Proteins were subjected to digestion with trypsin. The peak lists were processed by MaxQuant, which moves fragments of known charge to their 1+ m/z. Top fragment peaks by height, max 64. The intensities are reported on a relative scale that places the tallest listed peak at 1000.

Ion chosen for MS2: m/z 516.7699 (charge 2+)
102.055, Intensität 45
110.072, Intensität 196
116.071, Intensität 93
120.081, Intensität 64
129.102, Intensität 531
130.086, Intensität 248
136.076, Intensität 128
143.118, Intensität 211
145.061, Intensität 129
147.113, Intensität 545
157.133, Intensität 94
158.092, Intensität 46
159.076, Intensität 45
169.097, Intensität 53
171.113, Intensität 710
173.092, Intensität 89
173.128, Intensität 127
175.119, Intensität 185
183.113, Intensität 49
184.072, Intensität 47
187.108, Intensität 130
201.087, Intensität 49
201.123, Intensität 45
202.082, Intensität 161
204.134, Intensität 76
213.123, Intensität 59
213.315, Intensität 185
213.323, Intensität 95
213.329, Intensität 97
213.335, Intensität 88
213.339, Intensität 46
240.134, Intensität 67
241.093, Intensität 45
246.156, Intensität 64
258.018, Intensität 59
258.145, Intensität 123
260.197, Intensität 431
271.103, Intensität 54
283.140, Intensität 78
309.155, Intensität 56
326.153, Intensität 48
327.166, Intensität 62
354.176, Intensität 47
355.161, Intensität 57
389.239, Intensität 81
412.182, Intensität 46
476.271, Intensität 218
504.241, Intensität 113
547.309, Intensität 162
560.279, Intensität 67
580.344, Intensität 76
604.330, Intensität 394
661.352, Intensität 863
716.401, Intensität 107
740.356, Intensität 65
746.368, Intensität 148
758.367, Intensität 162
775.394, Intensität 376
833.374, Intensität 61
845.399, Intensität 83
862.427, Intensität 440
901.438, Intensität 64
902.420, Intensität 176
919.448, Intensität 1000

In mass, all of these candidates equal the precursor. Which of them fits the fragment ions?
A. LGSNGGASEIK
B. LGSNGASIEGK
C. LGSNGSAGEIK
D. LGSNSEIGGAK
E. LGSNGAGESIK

The answer is A.

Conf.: very high
Fragment matches:
102.055  Imm-E
129.102  y1-H2O
130.086  y1-NH3
143.118  a2
145.061  internal GS
147.113  y1
159.076  internal AS
171.113  b2
184.072  internal SN-H2O
202.082  internal SN
240.134  b3-H2O
258.145  b3
260.197  y2
354.176  b4-H2O
355.161  b4-NH3
389.239  y3
412.182  b5-NH3
476.271  y4
547.309  y5
604.330  y6
661.352  y7
758.367  y8-NH3
775.394  y8
845.399  y9-NH3
862.427  y9
901.438  y10-H2O
902.420  y10-NH3
919.448  y10